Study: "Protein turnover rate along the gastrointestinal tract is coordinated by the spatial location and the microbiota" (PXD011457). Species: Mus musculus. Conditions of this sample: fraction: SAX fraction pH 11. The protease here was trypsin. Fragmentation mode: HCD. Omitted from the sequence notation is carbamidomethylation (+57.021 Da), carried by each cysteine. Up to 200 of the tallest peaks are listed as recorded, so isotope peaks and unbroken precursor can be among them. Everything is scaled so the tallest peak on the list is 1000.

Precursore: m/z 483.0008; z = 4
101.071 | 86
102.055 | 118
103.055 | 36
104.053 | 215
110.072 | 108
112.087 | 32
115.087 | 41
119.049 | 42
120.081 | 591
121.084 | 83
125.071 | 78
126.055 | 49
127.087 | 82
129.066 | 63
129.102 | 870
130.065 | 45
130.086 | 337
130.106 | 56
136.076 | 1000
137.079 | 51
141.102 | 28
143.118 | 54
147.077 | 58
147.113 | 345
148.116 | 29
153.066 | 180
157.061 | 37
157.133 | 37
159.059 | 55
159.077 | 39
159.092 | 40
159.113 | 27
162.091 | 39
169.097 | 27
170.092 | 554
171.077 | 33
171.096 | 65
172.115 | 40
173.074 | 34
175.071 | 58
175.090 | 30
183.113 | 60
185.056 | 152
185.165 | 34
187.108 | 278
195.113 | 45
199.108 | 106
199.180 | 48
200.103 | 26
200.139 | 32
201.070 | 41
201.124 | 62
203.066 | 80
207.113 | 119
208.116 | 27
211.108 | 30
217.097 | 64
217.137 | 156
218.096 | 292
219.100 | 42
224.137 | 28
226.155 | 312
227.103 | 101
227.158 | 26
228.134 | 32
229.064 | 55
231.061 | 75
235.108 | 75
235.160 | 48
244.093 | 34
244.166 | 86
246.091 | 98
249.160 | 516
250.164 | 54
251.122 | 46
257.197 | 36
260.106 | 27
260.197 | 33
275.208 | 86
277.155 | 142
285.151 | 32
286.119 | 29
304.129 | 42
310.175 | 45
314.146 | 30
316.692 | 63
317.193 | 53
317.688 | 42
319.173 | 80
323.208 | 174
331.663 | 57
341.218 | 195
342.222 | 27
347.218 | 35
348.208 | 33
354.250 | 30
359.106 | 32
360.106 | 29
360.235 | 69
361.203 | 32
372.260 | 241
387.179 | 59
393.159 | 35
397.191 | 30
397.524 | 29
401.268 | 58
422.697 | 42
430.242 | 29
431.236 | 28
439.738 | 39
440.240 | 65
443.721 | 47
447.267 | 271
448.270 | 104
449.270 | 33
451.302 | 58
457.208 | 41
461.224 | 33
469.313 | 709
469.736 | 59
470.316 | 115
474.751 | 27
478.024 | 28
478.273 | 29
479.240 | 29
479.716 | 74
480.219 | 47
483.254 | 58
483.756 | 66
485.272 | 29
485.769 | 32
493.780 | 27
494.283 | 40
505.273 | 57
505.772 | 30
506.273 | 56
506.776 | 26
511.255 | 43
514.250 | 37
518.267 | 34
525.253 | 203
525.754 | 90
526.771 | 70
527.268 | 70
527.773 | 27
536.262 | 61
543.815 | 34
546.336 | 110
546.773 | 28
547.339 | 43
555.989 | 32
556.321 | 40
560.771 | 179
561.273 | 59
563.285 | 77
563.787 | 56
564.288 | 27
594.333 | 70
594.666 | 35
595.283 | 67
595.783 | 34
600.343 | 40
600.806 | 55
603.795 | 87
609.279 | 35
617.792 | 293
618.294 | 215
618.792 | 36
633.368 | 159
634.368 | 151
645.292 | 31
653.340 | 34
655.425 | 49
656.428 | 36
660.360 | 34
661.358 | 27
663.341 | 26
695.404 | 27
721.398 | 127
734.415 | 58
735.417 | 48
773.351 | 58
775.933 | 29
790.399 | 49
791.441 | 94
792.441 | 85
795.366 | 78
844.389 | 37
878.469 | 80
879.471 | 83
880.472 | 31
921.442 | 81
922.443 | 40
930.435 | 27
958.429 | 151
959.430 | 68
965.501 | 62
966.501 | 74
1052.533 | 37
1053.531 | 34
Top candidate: YLYGRHMQANPEPPKK [0.99]
Formula: C87H133N25O23S
Monoisotopic mass: 1927.9727 Da
Precursor error: +0.7 ppm
Bonds covered: 11 of 15
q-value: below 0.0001
Protein's organism: Mus musculus
Measured neutral mass: 1927.974 Da
Order not fixed by the main ion series: Y1-L2, Y3-R5, P11-E12
Ion assignments: 147.113 is y1 | 275.208 is y2 | 372.260 is y3 | 469.313 is y4 | 235.160 is y4^2 | 695.404 is y6 | 348.208 is y6^2 | 277.155 is b2 | 653.340 is b5 | 790.399 is b6 | 921.442 is b7 | 461.224 is b7^2 | 525.253 is b8^2 | 560.771 is b9^2 | 617.792 is b10^2 | 129.102 is y1-18 | 130.086 is y1-17 | 257.197 is y2-18 | 354.250 is y3-18 | 451.302 is y4-18 | 791.441 is y7-18 | 609.279 is b10-17^2 | 249.160 is a2 | 314.146 is int. QAN | 323.208 is int. PPK | 514.250 is int. YGRH | 101.071 is Imm-Q | 102.055 is Imm-E | 104.053 is Imm-M | 110.072 is Imm-H | 112.087 is Imm-R-17 | 136.076 is Imm-Y | 130.106 is y1-18 13C | 137.079 is Imm-Y 13C | 148.116 is y1 13C | 250.164 is a2 13C | 470.316 is y4 13C | 525.754 is b8^2 13C | 561.273 is b9^2 13C | 618.294 is b10^2 13C | 618.792 is b10^2 13C2 | 792.441 is y7-18 13C | 922.443 is b7 13C